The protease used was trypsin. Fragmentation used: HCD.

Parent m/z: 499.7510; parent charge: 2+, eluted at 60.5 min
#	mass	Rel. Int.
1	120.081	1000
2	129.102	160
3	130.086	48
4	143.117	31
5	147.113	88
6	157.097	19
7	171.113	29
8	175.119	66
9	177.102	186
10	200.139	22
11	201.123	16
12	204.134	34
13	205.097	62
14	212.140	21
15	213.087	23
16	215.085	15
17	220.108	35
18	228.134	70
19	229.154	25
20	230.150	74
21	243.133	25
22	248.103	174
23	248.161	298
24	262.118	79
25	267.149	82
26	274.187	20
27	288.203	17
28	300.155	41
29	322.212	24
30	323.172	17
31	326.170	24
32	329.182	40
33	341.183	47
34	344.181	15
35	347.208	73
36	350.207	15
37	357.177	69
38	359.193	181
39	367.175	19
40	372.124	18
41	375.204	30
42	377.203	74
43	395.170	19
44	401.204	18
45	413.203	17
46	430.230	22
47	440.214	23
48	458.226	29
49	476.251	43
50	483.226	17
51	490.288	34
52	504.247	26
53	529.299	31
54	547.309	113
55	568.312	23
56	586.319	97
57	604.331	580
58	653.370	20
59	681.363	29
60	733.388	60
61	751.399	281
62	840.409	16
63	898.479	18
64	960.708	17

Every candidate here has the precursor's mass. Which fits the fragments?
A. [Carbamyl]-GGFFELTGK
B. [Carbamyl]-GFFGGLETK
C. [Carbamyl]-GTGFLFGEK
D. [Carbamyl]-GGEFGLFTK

The answer is B, [Carbamyl]-GFFGGLETK. b and y ions that find a matching peak: 4 for A, 9 for B, 2 for C and 3 for D.

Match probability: 99%
Marked peaks: 147.11: y1+, 248.16: y2+, 377.20: y3+, 490.29: y4+, 547.31: y5+, 604.33: y6+, 751.40: y7+, 248.10: b2+, 395.17: b3+, 129.10: y1-H2O+, 130.09: y1-NH3+, 230.15: y2-H2O+, 359.19: y3-H2O+, 529.30: y5-H2O+, 586.32: y6-H2O+, 733.39: y7-H2O+, 220.11: a2+, 367.18: a3+, 143.12: internal GL-CO, 171.11: internal GL, 177.10: internal FG-CO, 205.10: internal FG, 228.13: internal GGL, 243.13: internal LE, 262.12: internal FGG, 300.16: internal GLE, 326.17: internal LET-H2O, 344.18: internal LET, 357.18: internal GGLE, 375.20: internal FGGL, 401.20: internal GLET, 120.08: immonium F